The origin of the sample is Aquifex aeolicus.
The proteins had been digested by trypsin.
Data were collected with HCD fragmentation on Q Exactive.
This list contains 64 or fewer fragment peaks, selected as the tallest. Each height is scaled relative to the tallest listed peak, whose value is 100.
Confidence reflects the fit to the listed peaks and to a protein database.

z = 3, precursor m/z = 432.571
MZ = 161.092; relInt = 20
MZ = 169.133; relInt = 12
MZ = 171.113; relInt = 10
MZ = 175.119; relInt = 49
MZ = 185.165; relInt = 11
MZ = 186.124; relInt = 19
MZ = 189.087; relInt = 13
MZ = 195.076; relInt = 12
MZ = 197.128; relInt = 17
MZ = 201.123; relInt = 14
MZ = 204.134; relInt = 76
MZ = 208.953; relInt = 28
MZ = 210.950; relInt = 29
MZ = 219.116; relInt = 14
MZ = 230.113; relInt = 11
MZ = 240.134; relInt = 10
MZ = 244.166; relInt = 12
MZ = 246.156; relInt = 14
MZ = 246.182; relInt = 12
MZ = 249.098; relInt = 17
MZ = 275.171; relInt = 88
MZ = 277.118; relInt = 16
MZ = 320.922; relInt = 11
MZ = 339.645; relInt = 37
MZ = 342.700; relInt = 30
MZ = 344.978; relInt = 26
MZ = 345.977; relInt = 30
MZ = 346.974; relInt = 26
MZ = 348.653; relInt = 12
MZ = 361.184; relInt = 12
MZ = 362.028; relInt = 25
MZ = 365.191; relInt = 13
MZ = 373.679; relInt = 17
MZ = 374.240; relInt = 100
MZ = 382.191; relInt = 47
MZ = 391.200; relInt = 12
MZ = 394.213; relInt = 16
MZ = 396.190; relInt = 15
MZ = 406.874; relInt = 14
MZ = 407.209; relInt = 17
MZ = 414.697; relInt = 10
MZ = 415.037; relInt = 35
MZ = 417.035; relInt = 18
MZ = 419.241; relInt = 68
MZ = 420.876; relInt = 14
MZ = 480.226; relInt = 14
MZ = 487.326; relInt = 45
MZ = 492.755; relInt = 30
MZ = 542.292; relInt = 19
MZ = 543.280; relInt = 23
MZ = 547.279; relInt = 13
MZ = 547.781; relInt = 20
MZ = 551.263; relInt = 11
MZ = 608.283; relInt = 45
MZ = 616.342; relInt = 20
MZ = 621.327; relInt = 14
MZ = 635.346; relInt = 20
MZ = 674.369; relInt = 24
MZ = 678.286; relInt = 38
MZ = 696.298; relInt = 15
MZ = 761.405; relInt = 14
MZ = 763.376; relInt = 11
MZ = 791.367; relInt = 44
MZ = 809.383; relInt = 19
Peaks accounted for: 186.124 -> y2-H2O, 204.134 -> y2, 244.166 -> y5^2+, 249.098 -> b2-H2O, 275.171 -> y3, 339.645 -> b6-H2O^2+, 348.653 -> b6^2+, 374.240 -> y4, 396.190 -> b7-H2O^2+, 487.326 -> y5, 678.286 -> b6-H2O, 696.298 -> b6, 791.367 -> b7-H2O, 809.383 -> b7
Top candidate: EHKEGDIIVAGK (prob. 0.90)
Modified residues: none | Theoretical neutral mass: 1294.6881 Da | Cleavages seen: 5 of 11 | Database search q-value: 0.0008 | Species: Aquifex aeolicus | Precursor neutral mass: 1294.691 Da | Stretches of unproven order: E1-D6, G11-K12